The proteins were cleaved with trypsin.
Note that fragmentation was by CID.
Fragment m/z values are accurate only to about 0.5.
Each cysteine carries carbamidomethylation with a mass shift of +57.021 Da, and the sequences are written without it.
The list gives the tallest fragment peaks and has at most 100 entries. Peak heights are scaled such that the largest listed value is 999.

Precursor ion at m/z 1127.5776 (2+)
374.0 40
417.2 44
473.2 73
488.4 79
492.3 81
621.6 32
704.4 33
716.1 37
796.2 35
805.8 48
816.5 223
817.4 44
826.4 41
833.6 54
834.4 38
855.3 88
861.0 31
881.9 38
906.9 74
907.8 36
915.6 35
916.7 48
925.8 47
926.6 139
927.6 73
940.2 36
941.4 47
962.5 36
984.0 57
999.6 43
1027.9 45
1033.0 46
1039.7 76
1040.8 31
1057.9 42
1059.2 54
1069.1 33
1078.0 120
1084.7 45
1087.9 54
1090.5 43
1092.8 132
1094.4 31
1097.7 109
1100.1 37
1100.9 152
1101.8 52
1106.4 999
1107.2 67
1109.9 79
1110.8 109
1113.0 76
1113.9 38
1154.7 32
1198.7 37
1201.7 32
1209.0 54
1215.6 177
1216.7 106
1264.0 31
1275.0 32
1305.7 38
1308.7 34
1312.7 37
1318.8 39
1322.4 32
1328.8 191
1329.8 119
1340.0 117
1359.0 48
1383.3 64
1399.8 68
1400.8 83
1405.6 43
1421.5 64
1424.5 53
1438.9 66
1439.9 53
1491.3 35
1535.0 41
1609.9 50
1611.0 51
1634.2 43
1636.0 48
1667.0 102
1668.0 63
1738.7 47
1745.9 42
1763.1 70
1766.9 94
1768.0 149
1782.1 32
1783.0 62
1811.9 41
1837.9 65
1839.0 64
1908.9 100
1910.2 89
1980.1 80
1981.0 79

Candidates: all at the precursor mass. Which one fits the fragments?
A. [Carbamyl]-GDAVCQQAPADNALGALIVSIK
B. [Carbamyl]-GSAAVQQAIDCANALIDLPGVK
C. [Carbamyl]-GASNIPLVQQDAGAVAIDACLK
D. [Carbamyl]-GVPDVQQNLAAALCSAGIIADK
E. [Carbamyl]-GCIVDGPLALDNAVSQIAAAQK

E, [Carbamyl]-GCIVDGPLALDNAVSQIAAAQK. Matched fragment ions of the b and y series: 2 for A, 7 for B, 2 for C, 2 for D and 27 for E.

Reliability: high
Ion assignments:
417.2	y4
473.2	b4
488.4	y5
816.5	y8
817.4	y8 isotope
855.3	b8
915.6	y9
926.6	b9
927.6	b9 isotope
1039.7	b10
1040.8	b10 isotope
1078.0	y21 2+
1100.9	y11
1101.8	y11 isotope
1154.7	b11
1198.7	y12-NH3
1215.6	y12
1216.7	y12 isotope
1328.8	y13
1329.8	y13 isotope
1340.0	b13
1399.8	y14
1438.9	b14
1439.9	b14 isotope
1609.9	y16
1611.0	y16 isotope
1636.0	b16-H2O
1667.0	y17
1668.0	y17 isotope
1766.9	b17
1782.1	y18
1837.9	b18
1839.0	b18 isotope
1908.9	b19
1980.1	b20
1981.0	b20 isotope